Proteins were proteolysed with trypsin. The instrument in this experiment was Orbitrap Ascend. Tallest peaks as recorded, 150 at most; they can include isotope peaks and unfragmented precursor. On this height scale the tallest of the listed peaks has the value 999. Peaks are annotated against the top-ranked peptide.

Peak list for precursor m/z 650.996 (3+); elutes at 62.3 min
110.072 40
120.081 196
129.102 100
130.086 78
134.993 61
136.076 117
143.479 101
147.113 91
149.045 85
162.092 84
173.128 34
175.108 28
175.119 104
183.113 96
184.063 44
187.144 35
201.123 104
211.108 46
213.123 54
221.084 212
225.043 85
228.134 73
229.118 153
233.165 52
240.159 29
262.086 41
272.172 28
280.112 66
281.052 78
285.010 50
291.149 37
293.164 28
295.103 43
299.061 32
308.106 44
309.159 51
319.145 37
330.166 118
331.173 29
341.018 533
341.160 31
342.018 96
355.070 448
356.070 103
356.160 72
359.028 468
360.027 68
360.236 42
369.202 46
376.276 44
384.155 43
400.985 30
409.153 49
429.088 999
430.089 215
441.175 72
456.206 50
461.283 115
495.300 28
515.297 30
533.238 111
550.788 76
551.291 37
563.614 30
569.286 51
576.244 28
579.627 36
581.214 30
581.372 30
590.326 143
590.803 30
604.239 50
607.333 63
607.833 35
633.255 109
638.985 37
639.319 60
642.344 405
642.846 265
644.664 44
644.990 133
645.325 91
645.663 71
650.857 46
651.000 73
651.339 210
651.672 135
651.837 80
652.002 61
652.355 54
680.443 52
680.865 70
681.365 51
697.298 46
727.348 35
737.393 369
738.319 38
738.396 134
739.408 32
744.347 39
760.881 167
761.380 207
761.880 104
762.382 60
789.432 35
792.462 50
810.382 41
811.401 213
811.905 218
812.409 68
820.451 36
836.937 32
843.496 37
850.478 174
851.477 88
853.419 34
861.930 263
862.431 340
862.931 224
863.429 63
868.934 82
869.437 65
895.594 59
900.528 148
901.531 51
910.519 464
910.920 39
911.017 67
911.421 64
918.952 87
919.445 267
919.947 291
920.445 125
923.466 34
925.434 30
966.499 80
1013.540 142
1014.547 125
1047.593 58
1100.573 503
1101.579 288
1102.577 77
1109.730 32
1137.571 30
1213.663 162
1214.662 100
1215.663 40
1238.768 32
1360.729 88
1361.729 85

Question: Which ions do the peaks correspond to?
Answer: 175.119 y1 +R, 360.236 y3 +GK, 461.283 y4 +T, 590.326 y5 +E, 737.393 y6 +F, 369.202 y6^2, 850.478 y7 +I, 1013.540 y8 +Y, 1100.573 y9 +S, 550.788 y9^2, 1213.663 y10 +I, 607.333 y10^2, 1360.729 y11 +F, 680.865 y11^2, 760.881 y12^2 +C[Carbamidomethyl], 811.401 y13^2 +T, 861.930 y14^2 +T, 919.445 y15^2 +N[Deamidated], 229.118 b2 +IN[Deamidated], 330.166 b3 +T, 738.319 b6 +TC[Carbamidomethyl]F, 853.419 y14-17^2, 211.108 b2-18, 201.123 a2, 644.990 precursor-18^3, 409.153 int(TC[Carbamidomethyl]F), 120.081 immonium F, 136.076 immonium Y, 551.291 y9^2 iso1, 607.833 y10^2 iso1, 645.325 precursor-18^3 iso1, 645.663 precursor-18^3 iso2, 681.365 y11^2 iso1, 738.396 y6 iso1, 761.380 y12^2 iso1, 761.880 y12^2 iso2, 762.382 y12^2 iso3, 811.905 y13^2 iso1, 812.409 y13^2 iso2, 851.477 y7 iso1, 862.431 y14^2 iso1, 862.931 y14^2 iso2, 863.429 y14^2 iso3, 919.947 y15^2 iso1, 920.445 y15^2 iso2, 1014.547 y8 iso1, 1101.579 y9 iso1, 1102.577 y9 iso2, 1214.662 y10 iso1, 1215.663 y10 iso2, 1361.729 y11 iso1

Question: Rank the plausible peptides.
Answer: IN[Deamidated]TTC[Carbamidomethyl]FISYIFETGKR (90%) / INTTC[Carbamidomethyl]FISYIFETGKR via the M+1 peak (5%)
Either deamidation, or the instrument picked a heavier isotope.